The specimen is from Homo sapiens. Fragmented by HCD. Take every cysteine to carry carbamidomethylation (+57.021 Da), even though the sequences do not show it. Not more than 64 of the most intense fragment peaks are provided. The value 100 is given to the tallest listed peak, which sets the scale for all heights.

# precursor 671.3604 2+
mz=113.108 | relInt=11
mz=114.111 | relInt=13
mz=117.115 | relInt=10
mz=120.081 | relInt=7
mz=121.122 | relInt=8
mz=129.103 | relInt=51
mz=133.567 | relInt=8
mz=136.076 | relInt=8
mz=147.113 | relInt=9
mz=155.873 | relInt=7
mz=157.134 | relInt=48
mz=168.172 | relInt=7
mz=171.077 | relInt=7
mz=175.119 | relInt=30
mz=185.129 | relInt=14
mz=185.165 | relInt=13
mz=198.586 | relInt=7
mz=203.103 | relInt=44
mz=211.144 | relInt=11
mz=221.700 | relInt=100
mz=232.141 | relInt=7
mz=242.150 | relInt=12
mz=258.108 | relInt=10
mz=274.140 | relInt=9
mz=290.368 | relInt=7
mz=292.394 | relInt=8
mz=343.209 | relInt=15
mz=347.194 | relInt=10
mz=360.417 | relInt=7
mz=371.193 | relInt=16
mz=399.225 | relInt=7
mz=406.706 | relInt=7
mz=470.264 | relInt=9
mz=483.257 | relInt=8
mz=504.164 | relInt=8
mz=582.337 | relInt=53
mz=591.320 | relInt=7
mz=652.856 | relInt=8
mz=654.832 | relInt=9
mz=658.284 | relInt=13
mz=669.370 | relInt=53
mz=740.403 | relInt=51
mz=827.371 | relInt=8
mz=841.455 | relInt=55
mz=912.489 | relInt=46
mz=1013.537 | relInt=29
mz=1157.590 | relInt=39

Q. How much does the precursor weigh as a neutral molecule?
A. Neutral mass = 2 × (m/z − 1.00728) = 1340.706 Da.

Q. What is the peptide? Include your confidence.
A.
1) ALGSTATASPAAPAR, confident, 99%

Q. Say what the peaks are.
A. y9 (841.455); y7 (669.370); y6 (582.337); y8 (740.403); a2 (157.134); y10 (912.489); y13 (1157.590); y1 (175.119); y11 (1013.537); y3 (343.209); b2 (185.129); b3 (242.150); internal TAT (274.140); b6-H2O (483.257)

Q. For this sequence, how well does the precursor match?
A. By calculation the m/z is 671.3597, which means an error of +1.1 ppm.